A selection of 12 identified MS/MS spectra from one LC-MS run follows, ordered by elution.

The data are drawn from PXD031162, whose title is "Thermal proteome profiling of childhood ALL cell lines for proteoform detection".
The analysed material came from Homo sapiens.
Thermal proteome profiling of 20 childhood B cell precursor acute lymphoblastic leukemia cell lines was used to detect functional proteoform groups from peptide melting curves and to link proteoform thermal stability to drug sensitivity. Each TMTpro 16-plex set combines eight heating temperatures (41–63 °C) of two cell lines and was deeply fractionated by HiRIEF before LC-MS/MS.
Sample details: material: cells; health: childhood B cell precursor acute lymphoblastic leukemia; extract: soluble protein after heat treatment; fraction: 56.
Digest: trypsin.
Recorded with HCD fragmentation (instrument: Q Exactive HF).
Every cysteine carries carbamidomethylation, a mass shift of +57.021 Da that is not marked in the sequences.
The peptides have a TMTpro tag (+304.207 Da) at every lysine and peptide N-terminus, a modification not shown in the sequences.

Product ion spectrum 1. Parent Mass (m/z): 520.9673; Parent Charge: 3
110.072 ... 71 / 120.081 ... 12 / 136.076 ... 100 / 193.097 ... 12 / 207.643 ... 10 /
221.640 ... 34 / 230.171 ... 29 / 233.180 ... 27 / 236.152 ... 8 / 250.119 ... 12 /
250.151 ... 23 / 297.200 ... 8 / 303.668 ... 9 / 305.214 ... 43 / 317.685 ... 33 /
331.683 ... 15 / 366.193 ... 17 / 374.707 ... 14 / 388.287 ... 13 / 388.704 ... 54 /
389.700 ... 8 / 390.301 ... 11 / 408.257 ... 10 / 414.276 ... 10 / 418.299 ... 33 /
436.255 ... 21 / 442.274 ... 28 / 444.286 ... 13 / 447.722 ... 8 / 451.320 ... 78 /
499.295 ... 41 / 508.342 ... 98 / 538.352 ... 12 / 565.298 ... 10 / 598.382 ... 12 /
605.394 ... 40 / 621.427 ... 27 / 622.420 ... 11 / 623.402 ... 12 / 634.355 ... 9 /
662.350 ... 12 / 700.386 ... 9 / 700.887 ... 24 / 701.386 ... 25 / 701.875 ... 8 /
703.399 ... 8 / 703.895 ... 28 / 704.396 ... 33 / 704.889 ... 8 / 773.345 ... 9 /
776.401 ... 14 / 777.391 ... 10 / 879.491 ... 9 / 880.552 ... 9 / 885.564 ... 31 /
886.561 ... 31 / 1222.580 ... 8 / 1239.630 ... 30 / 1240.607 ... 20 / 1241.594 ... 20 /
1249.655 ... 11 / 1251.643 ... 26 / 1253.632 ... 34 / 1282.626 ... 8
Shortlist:
1) HGYNYLGK as its M+1 isotope | 99%
Modifications: only the fixed ones | Theoretical neutral mass: 1558.8753 Da | Observed mass: 1559.880 Da (M+1 peak)
Fragment assignments:
110.072: immonium H
136.076: immonium Y
221.640: b1++
250.151: b2++
305.214: tag ion
331.683: b3++
388.704: b4++
414.276: a1
442.274: b1
451.320: y1
499.295: b2
508.342: y2
621.427: y3
776.401: b4

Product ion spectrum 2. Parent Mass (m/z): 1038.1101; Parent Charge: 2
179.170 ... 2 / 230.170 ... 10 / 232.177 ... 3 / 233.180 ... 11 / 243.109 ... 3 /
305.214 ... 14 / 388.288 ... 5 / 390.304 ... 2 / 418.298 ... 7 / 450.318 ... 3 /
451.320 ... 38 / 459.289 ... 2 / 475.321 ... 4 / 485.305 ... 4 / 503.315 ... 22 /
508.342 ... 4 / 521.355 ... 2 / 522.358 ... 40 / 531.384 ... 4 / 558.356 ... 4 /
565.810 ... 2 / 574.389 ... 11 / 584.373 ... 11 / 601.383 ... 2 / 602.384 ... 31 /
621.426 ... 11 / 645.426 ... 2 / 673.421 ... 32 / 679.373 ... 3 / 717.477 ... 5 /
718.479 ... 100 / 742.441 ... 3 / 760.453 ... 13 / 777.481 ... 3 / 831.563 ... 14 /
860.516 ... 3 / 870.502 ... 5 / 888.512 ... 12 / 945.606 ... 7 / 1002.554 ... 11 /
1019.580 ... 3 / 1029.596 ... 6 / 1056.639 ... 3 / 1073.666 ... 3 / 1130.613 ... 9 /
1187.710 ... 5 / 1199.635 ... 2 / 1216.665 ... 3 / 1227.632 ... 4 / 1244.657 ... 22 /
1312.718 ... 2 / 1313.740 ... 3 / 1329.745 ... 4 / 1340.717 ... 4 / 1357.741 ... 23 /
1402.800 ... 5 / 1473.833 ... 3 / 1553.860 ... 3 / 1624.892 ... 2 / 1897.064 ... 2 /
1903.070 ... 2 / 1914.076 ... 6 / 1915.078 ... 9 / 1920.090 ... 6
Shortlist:
1) PTVASQNQNLPVAK | 99%
Modifications: only the fixed ones | Theoretical neutral mass: 2074.2032 Da | Observed mass: 2074.206 Da
Fragment assignments:
243.109: int(QN)
305.214: tag ion
451.320: y1
475.321: a2
485.305: b2-H2O
503.315: b2
522.358: y2
574.389: a3
584.373: b3-H2O
602.384: b3
621.426: y3
645.426: a4
673.421: b4
718.479: y4
742.441: b5-H2O
760.453: b5
831.563: y5
860.516: a6
870.502: b6-H2O
888.512: b6
945.606: y6
1002.554: b7
1029.596: parent-NH3++
1056.639: y7-NH3
1073.666: y7
1130.613: b8
1187.710: y8
1216.665: a9
1227.632: b9-NH3
1244.657: b9
1329.745: a10
1340.717: b10-NH3
1357.741: b10
1402.800: y10
1473.833: y11
1553.860: b12
1624.892: b13

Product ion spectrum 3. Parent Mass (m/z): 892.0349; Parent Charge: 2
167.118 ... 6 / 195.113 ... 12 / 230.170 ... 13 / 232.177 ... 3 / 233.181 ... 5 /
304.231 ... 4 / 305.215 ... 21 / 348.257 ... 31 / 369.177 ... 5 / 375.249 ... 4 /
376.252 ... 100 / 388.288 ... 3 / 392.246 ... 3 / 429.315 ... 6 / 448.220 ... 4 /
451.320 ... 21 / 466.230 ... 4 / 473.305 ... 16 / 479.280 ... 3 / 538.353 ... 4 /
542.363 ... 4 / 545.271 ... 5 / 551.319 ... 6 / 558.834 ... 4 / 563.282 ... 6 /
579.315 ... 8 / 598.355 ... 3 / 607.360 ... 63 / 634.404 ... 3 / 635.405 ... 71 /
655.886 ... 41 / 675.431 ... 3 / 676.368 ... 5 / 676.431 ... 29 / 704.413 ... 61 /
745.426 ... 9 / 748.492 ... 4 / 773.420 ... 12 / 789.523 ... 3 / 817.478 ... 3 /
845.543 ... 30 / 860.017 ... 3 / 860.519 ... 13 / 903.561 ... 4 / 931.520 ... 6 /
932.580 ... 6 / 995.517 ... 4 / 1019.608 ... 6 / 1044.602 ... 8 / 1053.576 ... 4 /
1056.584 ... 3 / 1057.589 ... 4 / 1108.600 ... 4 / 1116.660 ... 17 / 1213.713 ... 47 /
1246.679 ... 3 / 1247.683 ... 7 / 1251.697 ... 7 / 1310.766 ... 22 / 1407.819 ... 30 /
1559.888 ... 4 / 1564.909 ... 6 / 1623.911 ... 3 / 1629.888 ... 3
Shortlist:
1) APPPPSSPLPSK | 99%
Modifications: only the fixed ones | Theoretical neutral mass: 1782.0537 Da | Observed mass: 1782.055 Da
Fragment assignments:
167.118: int(PP-CO)
195.113: int(PP)
305.215: tag ion
348.257: a1
369.177: int(PPSS)
376.252: b1
451.320: y1
466.230: int(PPPSS)
473.305: b2
538.353: y2
542.363: a3
558.834: y8++
563.282: int(PPPPSS)
579.315: int(PPSSPL)
598.355: y9-H2O++
607.360: y9++
635.405: y3
655.886: y10++
704.413: y11++
748.492: y4
845.543: y5
932.580: y6
1019.608: y7
1116.660: y8
1213.713: y9
1310.766: y10
1407.819: y11

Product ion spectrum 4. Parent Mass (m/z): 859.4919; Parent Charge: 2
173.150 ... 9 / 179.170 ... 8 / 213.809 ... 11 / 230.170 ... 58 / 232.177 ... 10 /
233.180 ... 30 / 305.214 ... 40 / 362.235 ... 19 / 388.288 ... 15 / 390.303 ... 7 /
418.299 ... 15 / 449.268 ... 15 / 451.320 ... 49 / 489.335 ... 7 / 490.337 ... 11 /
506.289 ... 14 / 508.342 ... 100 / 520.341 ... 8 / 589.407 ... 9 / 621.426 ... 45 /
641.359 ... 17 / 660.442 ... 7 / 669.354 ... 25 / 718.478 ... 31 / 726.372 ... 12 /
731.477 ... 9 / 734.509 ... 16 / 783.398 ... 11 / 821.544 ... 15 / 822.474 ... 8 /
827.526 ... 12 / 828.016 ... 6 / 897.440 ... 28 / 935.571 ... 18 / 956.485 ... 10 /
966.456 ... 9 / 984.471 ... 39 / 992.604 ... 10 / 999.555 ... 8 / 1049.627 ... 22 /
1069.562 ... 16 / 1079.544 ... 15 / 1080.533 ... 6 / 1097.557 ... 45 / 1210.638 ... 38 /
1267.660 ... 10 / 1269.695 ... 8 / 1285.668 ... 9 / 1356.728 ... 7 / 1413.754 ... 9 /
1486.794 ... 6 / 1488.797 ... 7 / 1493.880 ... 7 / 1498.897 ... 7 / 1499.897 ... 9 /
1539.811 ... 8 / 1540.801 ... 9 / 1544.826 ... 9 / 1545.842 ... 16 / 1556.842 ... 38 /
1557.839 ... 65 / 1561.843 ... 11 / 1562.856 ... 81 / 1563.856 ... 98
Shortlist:
1) GSGYGGNSLLGK | 99%
Modifications: only the fixed ones | Theoretical neutral mass: 1716.9656 Da | Observed mass: 1716.969 Da
Fragment assignments:
305.214: tag ion
362.235: b1
449.268: b2
451.320: y1
506.289: b3
508.342: y2
621.426: y3
641.359: a4
669.354: b4
726.372: b5
734.509: y4
783.398: b6
821.544: y5
897.440: b7
966.456: b8-H2O
984.471: b8
992.604: y7
1049.627: y8
1069.562: a9
1079.544: b9-H2O
1080.533: b9-NH3
1097.557: b9
1210.638: b10
1267.660: b11

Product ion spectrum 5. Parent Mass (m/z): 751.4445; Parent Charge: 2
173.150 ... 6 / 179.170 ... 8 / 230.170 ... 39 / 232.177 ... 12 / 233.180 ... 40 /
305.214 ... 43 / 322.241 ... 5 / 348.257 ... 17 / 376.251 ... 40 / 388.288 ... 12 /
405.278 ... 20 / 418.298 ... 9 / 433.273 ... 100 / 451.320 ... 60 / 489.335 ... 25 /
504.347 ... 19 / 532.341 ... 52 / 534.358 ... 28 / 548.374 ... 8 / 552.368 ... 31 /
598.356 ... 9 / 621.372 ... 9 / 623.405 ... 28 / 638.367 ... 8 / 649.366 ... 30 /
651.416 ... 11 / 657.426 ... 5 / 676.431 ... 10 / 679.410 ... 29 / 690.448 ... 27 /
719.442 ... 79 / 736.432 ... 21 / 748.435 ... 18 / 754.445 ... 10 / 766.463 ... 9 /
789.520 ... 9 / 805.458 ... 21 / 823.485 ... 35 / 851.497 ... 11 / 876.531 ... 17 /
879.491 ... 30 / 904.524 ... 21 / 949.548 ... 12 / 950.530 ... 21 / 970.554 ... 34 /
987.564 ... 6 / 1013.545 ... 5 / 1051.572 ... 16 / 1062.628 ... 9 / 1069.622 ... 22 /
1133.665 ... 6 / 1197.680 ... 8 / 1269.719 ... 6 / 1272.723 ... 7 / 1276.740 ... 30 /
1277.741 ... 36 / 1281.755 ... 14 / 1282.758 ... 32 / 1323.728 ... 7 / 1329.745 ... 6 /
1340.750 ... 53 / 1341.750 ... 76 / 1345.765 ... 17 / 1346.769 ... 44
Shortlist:
1) QVFGE[Methyl]ATK | 90%
Modifications: methylation on E5 | Theoretical neutral mass: 1500.8797 Da | Observed mass: 1500.874 Da
Fragment assignments:
305.214: tag ion
405.278: a1
433.273: b1
451.320: y1
504.347: a2
532.341: b2
534.358: y2-H2O
552.368: y2
623.405: y3
651.416: a3
679.410: b3
736.432: b4
766.463: y4
823.485: y5
851.497: a5
879.491: b5
950.530: b6
970.554: y6
1051.572: b7
1069.622: y7

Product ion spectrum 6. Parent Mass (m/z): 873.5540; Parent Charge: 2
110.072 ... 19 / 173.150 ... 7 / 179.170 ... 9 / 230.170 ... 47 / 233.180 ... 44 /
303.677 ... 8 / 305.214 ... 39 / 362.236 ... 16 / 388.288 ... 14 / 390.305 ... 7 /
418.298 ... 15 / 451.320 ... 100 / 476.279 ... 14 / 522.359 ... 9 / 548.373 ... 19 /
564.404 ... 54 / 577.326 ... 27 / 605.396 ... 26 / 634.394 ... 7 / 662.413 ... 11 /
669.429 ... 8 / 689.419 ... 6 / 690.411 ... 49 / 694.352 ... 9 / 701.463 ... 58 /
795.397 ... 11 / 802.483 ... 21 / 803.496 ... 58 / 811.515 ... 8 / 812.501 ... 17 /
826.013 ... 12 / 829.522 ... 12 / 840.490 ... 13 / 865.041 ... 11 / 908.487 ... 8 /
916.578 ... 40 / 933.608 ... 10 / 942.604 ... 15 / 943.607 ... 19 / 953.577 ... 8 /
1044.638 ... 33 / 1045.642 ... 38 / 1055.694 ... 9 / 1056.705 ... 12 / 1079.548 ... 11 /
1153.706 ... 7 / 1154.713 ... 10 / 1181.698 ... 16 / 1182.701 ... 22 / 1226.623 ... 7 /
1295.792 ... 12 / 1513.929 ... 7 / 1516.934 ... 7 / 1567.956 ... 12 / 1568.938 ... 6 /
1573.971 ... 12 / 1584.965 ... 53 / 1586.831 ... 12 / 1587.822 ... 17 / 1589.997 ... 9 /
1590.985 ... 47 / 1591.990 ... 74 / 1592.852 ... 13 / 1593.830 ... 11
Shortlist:
1) GNTLLLQHLK as its M+1 isotope | 99%
Modifications: only the fixed ones | Theoretical neutral mass: 1744.0856 Da | Observed mass: 1745.093 Da (M+1 peak)
Fragment assignments:
110.072: immonium H
305.214: tag ion
362.236: b1
451.320: y1
476.279: b2
564.404: y2
577.326: b3
662.413: a4
690.411: b4
701.463: y3
803.496: b5
811.515: y4-H2O
812.501: y4-NH3
829.522: y4
916.578: b6
942.604: y5
943.607: y5 isotope
1044.638: b7
1045.642: b7 isotope
1055.694: y6
1056.705: y6 isotope
1153.706: a8
1154.713: a8 isotope
1181.698: b8
1182.701: b8 isotope

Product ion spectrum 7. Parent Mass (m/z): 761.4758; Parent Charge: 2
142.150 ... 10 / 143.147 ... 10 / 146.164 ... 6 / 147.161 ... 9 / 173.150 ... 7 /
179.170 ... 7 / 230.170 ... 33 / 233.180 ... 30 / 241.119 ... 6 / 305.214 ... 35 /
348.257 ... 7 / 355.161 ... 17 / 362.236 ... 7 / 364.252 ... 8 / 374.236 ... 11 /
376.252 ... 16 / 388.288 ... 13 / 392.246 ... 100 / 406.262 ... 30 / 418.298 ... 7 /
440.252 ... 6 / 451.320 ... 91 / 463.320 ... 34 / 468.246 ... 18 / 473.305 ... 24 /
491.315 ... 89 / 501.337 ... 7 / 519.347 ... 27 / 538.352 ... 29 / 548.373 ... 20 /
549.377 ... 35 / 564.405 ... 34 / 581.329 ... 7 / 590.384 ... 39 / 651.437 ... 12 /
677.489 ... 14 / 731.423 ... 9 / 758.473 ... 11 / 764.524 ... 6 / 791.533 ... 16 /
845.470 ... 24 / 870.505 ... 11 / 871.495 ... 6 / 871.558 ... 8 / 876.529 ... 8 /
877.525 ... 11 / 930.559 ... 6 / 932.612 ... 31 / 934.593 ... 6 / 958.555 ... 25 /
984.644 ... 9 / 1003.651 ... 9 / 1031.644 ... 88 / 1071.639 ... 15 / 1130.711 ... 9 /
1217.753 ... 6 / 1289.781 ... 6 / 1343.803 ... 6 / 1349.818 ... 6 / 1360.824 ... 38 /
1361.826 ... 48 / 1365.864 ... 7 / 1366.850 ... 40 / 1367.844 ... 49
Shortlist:
1) SVPE[Methyl]NLLK | 90%
Modifications: methylation on E4 | Theoretical neutral mass: 1520.9423 Da | Observed mass: 1520.937 Da
Fragment assignments:
241.119: int(PE[Methyl])
305.214: tag ion
355.161: int(PE[Methyl]N)
364.252: a1
392.246: b1
451.320: y1
463.320: a2
468.246: int(PE[Methyl]NL)
473.305: b2-H2O
491.315: b2
564.405: y2
581.329: int(PE[Methyl]NLL)
677.489: y3
731.423: b4
791.533: y4
845.470: b5
930.559: a6
934.593: y5
958.555: b6
1031.644: y6
1071.639: b7
1130.711: y7

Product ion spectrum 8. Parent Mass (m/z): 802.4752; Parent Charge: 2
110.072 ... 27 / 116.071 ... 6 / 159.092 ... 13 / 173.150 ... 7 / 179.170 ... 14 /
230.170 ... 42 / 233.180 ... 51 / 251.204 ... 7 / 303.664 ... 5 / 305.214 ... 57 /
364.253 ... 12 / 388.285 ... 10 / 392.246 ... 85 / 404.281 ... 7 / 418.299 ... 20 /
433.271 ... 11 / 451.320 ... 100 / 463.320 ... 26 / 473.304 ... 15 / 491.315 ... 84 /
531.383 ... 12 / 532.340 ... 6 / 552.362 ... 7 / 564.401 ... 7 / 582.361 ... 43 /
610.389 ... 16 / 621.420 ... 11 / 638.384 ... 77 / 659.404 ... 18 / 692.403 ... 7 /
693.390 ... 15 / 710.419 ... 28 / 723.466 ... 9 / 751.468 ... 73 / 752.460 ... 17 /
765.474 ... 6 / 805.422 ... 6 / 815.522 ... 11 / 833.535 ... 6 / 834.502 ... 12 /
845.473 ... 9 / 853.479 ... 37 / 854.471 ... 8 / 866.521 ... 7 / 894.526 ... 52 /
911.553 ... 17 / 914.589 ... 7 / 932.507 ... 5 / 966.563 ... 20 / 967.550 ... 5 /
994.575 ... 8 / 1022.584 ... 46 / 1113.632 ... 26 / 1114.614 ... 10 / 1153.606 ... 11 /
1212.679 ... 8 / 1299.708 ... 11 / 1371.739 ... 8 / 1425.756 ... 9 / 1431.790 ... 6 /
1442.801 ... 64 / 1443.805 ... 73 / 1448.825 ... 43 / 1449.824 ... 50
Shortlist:
1) SVFLE[Methyl]QMK | 90%
Modifications: methylation on E5 | Theoretical neutral mass: 1602.9300 Da | Observed mass: 1602.936 Da
Fragment assignments:
305.214: tag ion
364.253: a1
392.246: b1
451.320: y1
463.320: a2
473.304: b2-H2O
491.315: b2
582.361: y2
610.389: a3
638.384: b3
693.390: y3-NH3
710.419: y3
751.468: b4
853.479: y4
894.526: b5
966.563: y5
1022.584: b6
1113.632: y6

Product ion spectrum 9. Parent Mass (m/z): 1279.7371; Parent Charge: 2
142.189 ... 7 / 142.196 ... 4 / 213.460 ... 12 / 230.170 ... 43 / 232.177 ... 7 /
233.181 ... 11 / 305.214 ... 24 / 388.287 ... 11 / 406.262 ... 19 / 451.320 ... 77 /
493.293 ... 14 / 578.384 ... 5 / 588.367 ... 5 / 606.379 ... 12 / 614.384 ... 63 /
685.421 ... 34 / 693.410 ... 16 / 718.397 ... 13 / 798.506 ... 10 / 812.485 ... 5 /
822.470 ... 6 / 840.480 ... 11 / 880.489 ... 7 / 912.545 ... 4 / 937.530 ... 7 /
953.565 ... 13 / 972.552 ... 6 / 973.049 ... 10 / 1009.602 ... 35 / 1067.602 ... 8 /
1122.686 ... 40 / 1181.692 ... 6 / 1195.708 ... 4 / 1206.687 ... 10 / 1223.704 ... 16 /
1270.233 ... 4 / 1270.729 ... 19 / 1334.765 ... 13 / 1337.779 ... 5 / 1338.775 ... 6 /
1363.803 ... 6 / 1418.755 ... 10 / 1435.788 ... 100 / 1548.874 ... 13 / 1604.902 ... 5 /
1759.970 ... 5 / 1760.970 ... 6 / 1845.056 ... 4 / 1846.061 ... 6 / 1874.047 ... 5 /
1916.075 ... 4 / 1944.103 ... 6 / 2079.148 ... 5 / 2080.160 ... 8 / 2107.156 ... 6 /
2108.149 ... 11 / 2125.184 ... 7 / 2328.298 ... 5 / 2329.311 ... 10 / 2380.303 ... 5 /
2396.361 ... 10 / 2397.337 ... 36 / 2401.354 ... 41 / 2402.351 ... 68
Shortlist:
1) TSLSFLNRPDLPNLAYK as its M+1 isotope | 99%
Modifications: only the fixed ones | Theoretical neutral mass: 2556.4561 Da | Observed mass: 2557.460 Da (M+1 peak)
Fragment assignments:
305.214: tag ion
406.262: b1
451.320: y1
493.293: b2
578.384: a3
588.367: b3-H2O
606.379: b3
614.384: y2
685.421: y3
693.410: b4
718.397: b10++
798.506: y4
812.485: a5
822.470: b5-H2O
840.480: b5
880.489: b13++
912.545: y5
953.565: b6
972.552: b15++
973.049: b15++ isotope
1009.602: y6
1067.602: b7
1122.686: y7
1195.708: a8
1206.687: b8-NH3
1223.704: b8
1270.233: parent-H2O++
1270.729: parent-NH3++
1334.765: y9
1418.755: b10-NH3
1435.788: b10
1548.874: b11
1604.902: y11
1759.970: b13
1760.970: b13 isotope
1944.103: b15
2079.148: a16
2080.160: a16 isotope
2107.156: b16
2108.149: b16 isotope

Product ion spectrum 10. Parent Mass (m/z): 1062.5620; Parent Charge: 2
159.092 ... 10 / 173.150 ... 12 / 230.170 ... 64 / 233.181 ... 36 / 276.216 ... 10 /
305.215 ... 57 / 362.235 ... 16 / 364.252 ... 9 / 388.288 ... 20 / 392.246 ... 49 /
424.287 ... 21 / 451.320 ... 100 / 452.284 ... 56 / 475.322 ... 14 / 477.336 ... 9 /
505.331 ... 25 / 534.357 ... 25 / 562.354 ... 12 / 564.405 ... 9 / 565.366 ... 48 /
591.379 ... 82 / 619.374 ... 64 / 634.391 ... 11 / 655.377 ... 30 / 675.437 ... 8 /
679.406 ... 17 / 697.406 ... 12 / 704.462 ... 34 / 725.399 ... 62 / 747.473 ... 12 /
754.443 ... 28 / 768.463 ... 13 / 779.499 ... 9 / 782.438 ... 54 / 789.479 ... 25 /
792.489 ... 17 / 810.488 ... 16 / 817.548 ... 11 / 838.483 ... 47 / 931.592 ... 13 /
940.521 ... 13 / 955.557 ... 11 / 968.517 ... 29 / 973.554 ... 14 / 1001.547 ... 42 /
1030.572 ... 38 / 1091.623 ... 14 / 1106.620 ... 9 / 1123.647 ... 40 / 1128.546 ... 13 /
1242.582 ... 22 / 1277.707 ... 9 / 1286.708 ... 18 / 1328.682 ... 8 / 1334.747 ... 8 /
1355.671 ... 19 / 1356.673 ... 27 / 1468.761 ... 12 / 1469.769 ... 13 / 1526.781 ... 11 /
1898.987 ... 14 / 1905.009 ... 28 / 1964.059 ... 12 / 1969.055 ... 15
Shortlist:
1) SLNYWCNLLGM[Oxidation]K as its M+1 isotope | 85%
Modifications: oxidation on M11 | Theoretical neutral mass: 2122.1200 Da | Observed mass: 2123.109 Da (M+1 peak)
Fragment assignments:
159.092: immonium W
305.215: tag ion
364.252: a1
392.246: b1
451.320: y1
477.336: a2
505.331: b2
534.357: y2-CH4SO
591.379: a3
619.374: b3
655.377: y3
704.462: y4-CH4SO
754.443: a4
768.463: y4
782.438: b4
817.548: y5-CH4SO
931.592: y6-CH4SO
940.521: a5
968.517: b5
1091.623: y7-CH4SO
1128.546: b6
1242.582: b7
1277.707: y8-CH4SO
1355.671: b8
1356.673: b8 isotope
1468.761: b9
1469.769: b9 isotope

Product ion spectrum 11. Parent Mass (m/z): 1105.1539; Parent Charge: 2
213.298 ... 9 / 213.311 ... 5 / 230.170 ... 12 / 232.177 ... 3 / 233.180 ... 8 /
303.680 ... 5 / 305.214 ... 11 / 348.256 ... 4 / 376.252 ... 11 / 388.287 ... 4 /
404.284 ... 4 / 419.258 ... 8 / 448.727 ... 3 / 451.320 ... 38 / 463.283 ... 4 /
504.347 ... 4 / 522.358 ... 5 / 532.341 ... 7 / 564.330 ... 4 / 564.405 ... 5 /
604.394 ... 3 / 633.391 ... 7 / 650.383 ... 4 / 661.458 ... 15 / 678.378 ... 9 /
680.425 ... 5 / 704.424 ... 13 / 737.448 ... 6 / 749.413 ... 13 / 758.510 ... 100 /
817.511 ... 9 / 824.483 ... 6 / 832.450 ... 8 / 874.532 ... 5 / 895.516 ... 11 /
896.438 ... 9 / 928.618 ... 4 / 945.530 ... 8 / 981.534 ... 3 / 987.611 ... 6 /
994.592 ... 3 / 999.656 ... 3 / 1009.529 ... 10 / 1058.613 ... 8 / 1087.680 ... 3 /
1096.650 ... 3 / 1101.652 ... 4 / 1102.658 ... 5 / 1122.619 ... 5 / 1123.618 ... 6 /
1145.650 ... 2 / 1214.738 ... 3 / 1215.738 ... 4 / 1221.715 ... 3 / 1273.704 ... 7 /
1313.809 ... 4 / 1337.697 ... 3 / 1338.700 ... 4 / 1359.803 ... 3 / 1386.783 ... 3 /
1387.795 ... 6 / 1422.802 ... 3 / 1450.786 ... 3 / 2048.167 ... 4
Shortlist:
1) NLTALGLNLVASGGTAK as its M+1 isotope | 85%
Modifications: only the fixed ones | Theoretical neutral mass: 2207.3135 Da | Observed mass: 2208.293 Da (M+1 peak)
Fragment assignments:
305.214: tag ion
419.258: b1
451.320: y1
504.347: a2
522.358: y2
532.341: b2
633.391: b3
680.425: y4
704.424: b4
737.448: y5
817.511: b5
824.483: y6
874.532: b6
895.516: y7
987.611: b7
994.592: y8
1101.652: b8
1102.658: b8 isotope
1214.738: b9
1215.738: b9 isotope
1221.715: y10
1313.809: b10

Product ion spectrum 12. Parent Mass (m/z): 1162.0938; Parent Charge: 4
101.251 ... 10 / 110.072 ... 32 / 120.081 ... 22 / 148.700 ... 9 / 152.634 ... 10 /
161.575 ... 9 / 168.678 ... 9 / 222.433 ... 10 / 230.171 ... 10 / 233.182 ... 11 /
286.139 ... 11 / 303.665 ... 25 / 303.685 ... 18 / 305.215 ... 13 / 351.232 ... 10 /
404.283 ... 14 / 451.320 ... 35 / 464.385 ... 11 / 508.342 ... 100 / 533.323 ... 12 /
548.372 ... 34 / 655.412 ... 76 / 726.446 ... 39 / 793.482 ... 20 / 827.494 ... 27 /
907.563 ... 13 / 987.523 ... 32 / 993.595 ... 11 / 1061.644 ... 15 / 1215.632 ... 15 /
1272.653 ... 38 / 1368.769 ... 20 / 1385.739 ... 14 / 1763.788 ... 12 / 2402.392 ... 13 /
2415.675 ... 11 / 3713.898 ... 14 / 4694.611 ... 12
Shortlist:
1) VEFILSFIDHIAGDEDHTDGVVACAAGLIGDLCTAFGK as its M+3 isotope | 90%
Modifications: only the fixed ones | Theoretical neutral mass: 4641.3380 Da | Observed mass: 4644.346 Da (M+3 peak)
Fragment assignments:
110.072: immonium H
120.081: immonium F
286.139: int(IGD)
305.215: tag ion
404.283: b1
451.320: y1
508.342: y2
533.323: b2
655.412: y3
726.446: y4
793.482: b4
827.494: y5
987.523: y6
993.595: b6
1215.632: y8
1272.653: y9
1368.769: b9
1385.739: y10